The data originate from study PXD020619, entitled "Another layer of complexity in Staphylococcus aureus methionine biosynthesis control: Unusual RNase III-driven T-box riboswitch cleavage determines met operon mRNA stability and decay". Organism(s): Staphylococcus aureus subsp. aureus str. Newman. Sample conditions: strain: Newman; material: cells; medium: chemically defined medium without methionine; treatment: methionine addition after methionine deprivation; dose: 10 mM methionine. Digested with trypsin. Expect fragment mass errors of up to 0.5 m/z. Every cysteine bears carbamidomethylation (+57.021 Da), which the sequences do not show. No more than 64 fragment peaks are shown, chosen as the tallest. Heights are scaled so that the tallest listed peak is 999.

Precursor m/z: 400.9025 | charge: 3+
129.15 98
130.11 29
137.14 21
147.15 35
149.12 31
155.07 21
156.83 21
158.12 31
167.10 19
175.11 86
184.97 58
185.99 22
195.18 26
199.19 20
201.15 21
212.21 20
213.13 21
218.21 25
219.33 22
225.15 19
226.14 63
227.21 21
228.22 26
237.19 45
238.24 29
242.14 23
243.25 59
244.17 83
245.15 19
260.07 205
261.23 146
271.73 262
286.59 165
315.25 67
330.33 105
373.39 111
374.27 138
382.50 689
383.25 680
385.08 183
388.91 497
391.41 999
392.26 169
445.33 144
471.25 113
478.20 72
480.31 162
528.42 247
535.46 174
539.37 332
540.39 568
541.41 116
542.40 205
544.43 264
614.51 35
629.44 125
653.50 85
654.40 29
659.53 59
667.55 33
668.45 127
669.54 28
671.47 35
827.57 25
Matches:
- IKKSDSPALNK	almost certain, 99%
Molecular formula: C52H93N15O17
Calculated mass: 1199.6874 Da
Error: -1.4 ppm
Backbone bonds with an ion: 8 of 10
Source protein: Small ribosomal subunit protein uS12 (rpsL, A6QEJ7)
Order taken from the database: K3-D5
Peak labels:
* 147.15 = y1 +K
* 261.23 = y2 +N
* 374.27 = y3 +L
* 445.33 = y4 +A
* 542.40 = y5 +P
* 271.73 = y5 2+
* 629.44 = y6 +S
* 315.25 = y6 2+
* 480.31 = y9 2+ +KSD
* 544.43 = y10 2+ +K
* 242.14 = b2 +IK
* 286.59 = b5 2+ +KSD
* 659.53 = b6 +S
* 330.33 = b6 2+
* 827.57 = b8 +PA
* 129.15 = y1-H2O
* 243.25 = y2-H2O
* 244.17 = y2-NH3
* 535.46 = y10-H2O 2+
* 471.25 = b9 2+ or y9-H2O 2+